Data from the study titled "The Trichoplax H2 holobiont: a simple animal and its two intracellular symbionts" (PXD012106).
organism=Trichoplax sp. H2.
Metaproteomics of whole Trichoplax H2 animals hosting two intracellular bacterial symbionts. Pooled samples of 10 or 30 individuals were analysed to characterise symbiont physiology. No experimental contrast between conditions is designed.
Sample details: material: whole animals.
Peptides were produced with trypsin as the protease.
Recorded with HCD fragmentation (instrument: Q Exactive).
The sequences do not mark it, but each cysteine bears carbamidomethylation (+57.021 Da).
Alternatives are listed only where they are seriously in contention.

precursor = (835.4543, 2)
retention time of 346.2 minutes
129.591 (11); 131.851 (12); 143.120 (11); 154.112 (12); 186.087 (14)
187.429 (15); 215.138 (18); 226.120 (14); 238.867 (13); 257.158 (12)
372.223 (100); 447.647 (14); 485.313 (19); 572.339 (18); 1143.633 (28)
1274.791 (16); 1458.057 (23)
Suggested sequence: ELANVEEITVSIPQK [90%]
Modifications: none | Chemical formula: C73H124N18O26 | Precursor error: +0.4 ppm | Explained intensity: 60% | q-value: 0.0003 | Precursor neutral mass: 1668.894 Da | Order taken from the database: E1-V5, E6-V10, P13-K15
Fragment matches:
372.22,y3
485.31,y4
572.34,y5
1143.63,y10
215.14,a2
186.09,int. AN
226.12,int. PQ